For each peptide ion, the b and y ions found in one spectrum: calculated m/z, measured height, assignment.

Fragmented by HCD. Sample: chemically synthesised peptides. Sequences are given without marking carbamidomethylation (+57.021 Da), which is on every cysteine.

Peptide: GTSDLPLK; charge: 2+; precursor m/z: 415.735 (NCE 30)
mz=147.11 int=36 <y1>
mz=159.08 int=35 <b2>
mz=260.20 int=9 <y2>
mz=336.70 int=3 <y6^2+>
mz=357.25 int=74 <y3>
mz=361.14 int=1 <b4>
mz=387.22 int=4 <y7^2+>
mz=470.33 int=38 <y4>
mz=585.36 int=18 <y5>
mz=672.39 int=100 <y6>

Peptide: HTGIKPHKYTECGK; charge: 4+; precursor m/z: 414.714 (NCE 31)
mz=147.11 int=25 <y1>
mz=204.13 int=38 <y2>
mz=239.11 int=81 <b2>
mz=296.14 int=40 <b3>
mz=364.16 int=64 <y3>
mz=373.85 int=82 <y9^3+>
mz=409.22 int=65 <b4>
mz=511.74 int=93 <y8^2+>
mz=560.27 int=100 <y9^2+>
mz=594.26 int=59 <y5>
mz=757.32 int=67 <y6>
mz=885.41 int=77 <y7>

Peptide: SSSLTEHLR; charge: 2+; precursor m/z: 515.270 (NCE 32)
mz=175.07 int=17 <b2>
mz=175.12 int=13 <y1>
mz=262.10 int=11 <b3>
mz=277.66 int=1 <y4^2+>
mz=288.20 int=10 <y2>
mz=328.18 int=11 <y5^2+>
mz=375.19 int=1 <b4>
mz=384.72 int=12 <y6^2+>
mz=425.26 int=25 <y3>
mz=428.24 int=24 <y7^2+>
mz=471.75 int=14 <y8^2+>
mz=476.24 int=2 <b5>
mz=554.30 int=30 <y4>
mz=605.28 int=1 <b6>
mz=655.35 int=100 <y5>
mz=742.34 int=2 <b7>
mz=768.44 int=30 <y6>
mz=855.47 int=48 <y7>
mz=942.50 int=4 <y8>

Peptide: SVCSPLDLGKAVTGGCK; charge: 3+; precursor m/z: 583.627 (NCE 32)
mz=147.11 int=23 <y1>
mz=187.11 int=34 <b2>
mz=307.14 int=6 <y2>
mz=347.14 int=10 <b3>
mz=364.16 int=3 <y3>
mz=421.19 int=9 <y4>
mz=495.77 int=6 <y10^2+>
mz=522.23 int=23 <y5>
mz=553.29 int=15 <y11^2+>
mz=609.83 int=5 <y12^2+>
mz=621.30 int=11 <y6>
mz=658.36 int=100 <y13^2+>
mz=692.34 int=20 <y7>
mz=693.36 int=9 <b14^2+>
mz=701.87 int=49 <y14^2+>
mz=781.89 int=80 <y15^2+>
mz=820.43 int=6 <y8>
mz=877.46 int=31 <y9>
mz=990.54 int=13 <y10>
mz=1105.57 int=15 <y11>
mz=1218.65 int=3 <y12>
mz=1315.70 int=8 <y13>

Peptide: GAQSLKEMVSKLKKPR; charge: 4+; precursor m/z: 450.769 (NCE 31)
mz=129.07 int=32 <b2>
mz=175.12 int=6 <y1>
mz=257.12 int=5 <b3>
mz=264.68 int=3 <y4^2+>
mz=272.17 int=15 <y2>
mz=319.22 int=2 <y8^3+>
mz=321.23 int=11 <y5^2+>
mz=344.16 int=3 <b4>
mz=357.69 int=1 <b7^2+>
mz=362.90 int=1 <y9^3+>
mz=385.27 int=8 <y6^2+>
mz=400.27 int=21 <y3>
mz=428.79 int=41 <y7^2+>
mz=448.61 int=28 <y11^3+>
mz=457.24 int=1 <b5>
mz=478.32 int=38 <y8^2+>
mz=486.31 int=14 <y12^3+>
mz=515.32 int=100 <y13^3+>
mz=528.36 int=37 <y4>
mz=543.84 int=36 <y9^2+>
mz=558.00 int=55 <y14^3+>
mz=581.68 int=7 <y15^3+>
mz=608.37 int=50 <y10^2+>
mz=641.45 int=27 <y5>
mz=672.41 int=34 <y11^2+>
mz=714.38 int=7 <b7>
mz=728.96 int=8 <y12^2+>
mz=769.54 int=3 <y6>
mz=772.47 int=6 <y13^2+>
mz=845.42 int=2 <b8>
mz=856.57 int=7 <y7>
mz=955.64 int=1 <y8>

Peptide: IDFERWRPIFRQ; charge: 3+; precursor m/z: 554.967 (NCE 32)
mz=147.08 int=55 <y1>
mz=229.12 int=18 <b2>
mz=501.79 int=22 <y7^2+>
mz=502.26 int=80 <b7^2+>
mz=660.38 int=100 <y5>
mz=775.40 int=25 <y11^2+>

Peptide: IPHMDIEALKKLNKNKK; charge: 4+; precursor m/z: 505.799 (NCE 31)
mz=147.11 int=22 <y1>
mz=211.14 int=21 <b2>
mz=275.21 int=7 <y2>
mz=297.64 int=6 <b5^2+>
mz=316.20 int=1 <y5^2+>
mz=334.23 int=2 <y8^3+>
mz=348.20 int=7 <b3>
mz=371.92 int=5 <y9^3+>
mz=372.74 int=2 <y6^2+>
mz=389.25 int=6 <y3>
mz=395.60 int=28 <y10^3+>
mz=418.70 int=2 <b7^2+>
mz=436.79 int=11 <y7^2+>
mz=438.61 int=3 <y11^3+>
mz=476.31 int=9 <y12^3+>
mz=500.83 int=31 <y8^2+>
mz=514.65 int=5 <y13^3+>
mz=517.35 int=4 <y4>
mz=557.38 int=26 <y9^2+>
mz=558.33 int=17 <y14^3+>
mz=582.66 int=2 <b15^3+>
mz=592.90 int=66 <y10^2+>
mz=594.27 int=24 <b5>
mz=604.02 int=100 <y15^3+>
mz=625.36 int=7 <b16^3+>
mz=636.37 int=78 <y16^3+>
mz=638.86 int=2 <b11^2+>
mz=657.42 int=28 <y11^2+>
mz=707.35 int=7 <b6>
mz=713.96 int=8 <y12^2+>
mz=744.47 int=9 <y6>
mz=771.47 int=17 <y13^2+>
mz=836.40 int=7 <b7>
mz=836.99 int=20 <y14^2+>
mz=872.57 int=10 <y7>
mz=905.52 int=4 <y15^2+>
mz=907.43 int=4 <b8>
mz=1000.66 int=2 <y8>

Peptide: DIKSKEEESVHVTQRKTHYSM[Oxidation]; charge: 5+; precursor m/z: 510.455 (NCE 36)
mz=166.05 int=100 <y1>
mz=229.12 int=15 <b2>
mz=253.09 int=55 <y2>
mz=286.67 int=1 <b5^2+>
mz=351.20 int=5 <b6^2+>
mz=357.21 int=2 <b3>
mz=415.72 int=3 <b7^2+>
mz=416.15 int=9 <y3>
mz=422.88 int=3 <y10^3+>
mz=428.21 int=8 <b11^3+>
mz=444.25 int=10 <b4>
mz=461.24 int=1 <b12^3+>
mz=468.57 int=18 <y11^3+>
mz=480.24 int=4 <b8^2+>
mz=501.59 int=3 <y12^3+>
mz=523.75 int=7 <b9^2+>
mz=530.60 int=5 <y13^3+>
mz=533.76 int=3 <y8^2+>
mz=553.21 int=2 <y4>
mz=573.29 int=5 <b10^2+>
mz=573.61 int=3 <y14^3+>
mz=584.28 int=25 <y9^2+>
mz=616.63 int=3 <y15^3+>
mz=633.82 int=21 <y10^2+>
mz=641.82 int=5 <b11^2+>
mz=702.34 int=15 <y17^3+>
mz=702.35 int=15 <y11^2+>
mz=731.35 int=11 <y18^3+>
mz=795.40 int=3 <y13^2+>
mz=859.92 int=2 <y14^2+>
mz=988.96 int=3 <y16^2+>

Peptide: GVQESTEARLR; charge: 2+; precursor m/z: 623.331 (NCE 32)
mz=157.10 int=42 <b2>
mz=175.12 int=74 <y1>
mz=285.16 int=50 <b3>
mz=288.20 int=18 <y2>
mz=322.70 int=2 <y5^2+>
mz=373.22 int=7 <y6^2+>
mz=414.20 int=15 <b4>
mz=416.74 int=86 <y7^2+>
mz=444.30 int=4 <y3>
mz=481.26 int=14 <y8^2+>
mz=501.23 int=7 <b5>
mz=515.34 int=49 <y4>
mz=536.28 int=19 <b10^2+>
mz=545.29 int=100 <y9^2+>
mz=594.82 int=19 <y10^2+>
mz=644.38 int=8 <y5>
mz=731.32 int=5 <b7>
mz=745.43 int=15 <y6>
mz=802.36 int=2 <b8>
mz=832.46 int=29 <y7>
mz=958.46 int=21 <b9>
mz=961.51 int=22 <y8>
mz=1071.54 int=22 <b10>
mz=1089.56 int=24 <y9>

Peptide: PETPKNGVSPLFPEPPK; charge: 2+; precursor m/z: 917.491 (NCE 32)
mz=147.11 int=7 <y1>
mz=227.10 int=18 <b2>
mz=244.17 int=20 <y2>
mz=328.15 int=12 <b3>
mz=341.22 int=100 <y3>
mz=470.26 int=2 <y4>
mz=504.26 int=1 <b10^2+>
mz=553.30 int=2 <b5>
mz=560.80 int=1 <b11^2+>
mz=567.31 int=22 <y5>
mz=667.34 int=3 <b6>
mz=705.39 int=3 <y13^2+>
mz=714.38 int=6 <y6>
mz=724.36 int=2 <b7>
mz=753.92 int=9 <y14^2+>
mz=804.44 int=5 <y15^2+>
mz=823.43 int=5 <b8>
mz=844.44 int=1 <b16^2+>
mz=910.46 int=4 <b9>
mz=924.52 int=9 <y8>
mz=1011.55 int=12 <y9>
mz=1110.62 int=2 <y10>
mz=1120.60 int=3 <b11>
mz=1167.64 int=11 <y11>
mz=1267.67 int=9 <b12>
mz=1281.68 int=8 <y12>
mz=1409.78 int=1 <y13>
mz=1493.76 int=7 <b14>
mz=1506.83 int=6 <y14>

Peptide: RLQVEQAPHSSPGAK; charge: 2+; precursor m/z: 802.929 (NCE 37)
mz=147.11 int=4 <y1>
mz=218.15 int=14 <y2>
mz=275.17 int=12 <y3>
mz=372.22 int=100 <y4>
mz=459.26 int=24 <y5>
mz=530.29 int=27 <b9^2+>
mz=546.29 int=13 <y6>
mz=573.80 int=14 <b10^2+>
mz=617.32 int=13 <b11^2+>
mz=626.36 int=18 <b5>
mz=694.36 int=14 <b13^2+>
mz=754.42 int=20 <b6>
mz=780.40 int=13 <y8>
mz=825.46 int=53 <b7>
mz=1059.57 int=24 <b9>
mz=1146.60 int=16 <b10>
mz=1233.63 int=20 <b11>

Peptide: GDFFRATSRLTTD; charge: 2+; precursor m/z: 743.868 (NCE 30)
mz=134.04 int=1 <y1>
mz=235.09 int=6 <y2>
mz=320.12 int=4 <b3>
mz=336.14 int=2 <y3>
mz=510.78 int=2 <y9^2+>
mz=519.76 int=7 <b9^2+>
mz=623.29 int=3 <b5>
mz=626.83 int=2 <b11^2+>
mz=657.84 int=100 <y11^2+>
mz=677.35 int=12 <b12^2+>
mz=692.36 int=2 <y6>
mz=715.36 int=2 <y12^2+>
mz=793.41 int=4 <y7>
mz=864.44 int=8 <y8>

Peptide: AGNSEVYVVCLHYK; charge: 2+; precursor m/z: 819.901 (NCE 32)
mz=129.07 int=8 <b2>
mz=147.11 int=9 <y1>
mz=243.11 int=18 <b3>
mz=310.18 int=12 <y2>
mz=330.14 int=16 <b4>
mz=447.24 int=44 <y3>
mz=459.18 int=19 <b5>
mz=558.25 int=11 <b6>
mz=560.32 int=17 <y4>
mz=720.35 int=41 <y5>
mz=819.42 int=53 <y6>
mz=918.49 int=48 <y7>
mz=1081.55 int=100 <y8>
mz=1180.62 int=45 <y9>
mz=1309.66 int=13 <y10>
mz=1396.69 int=6 <y11>

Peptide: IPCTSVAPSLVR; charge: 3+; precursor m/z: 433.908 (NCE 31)
mz=175.12 int=24 <y1>
mz=211.14 int=5 <b2>
mz=274.19 int=8 <y2>
mz=286.18 int=65 <y5^2+>
mz=371.17 int=5 <b3>
mz=387.27 int=15 <y3>
mz=474.30 int=76 <y4>
mz=571.36 int=100 <y5>
mz=642.39 int=7 <y6>
mz=658.32 int=20 <b6>
mz=729.36 int=5 <b7>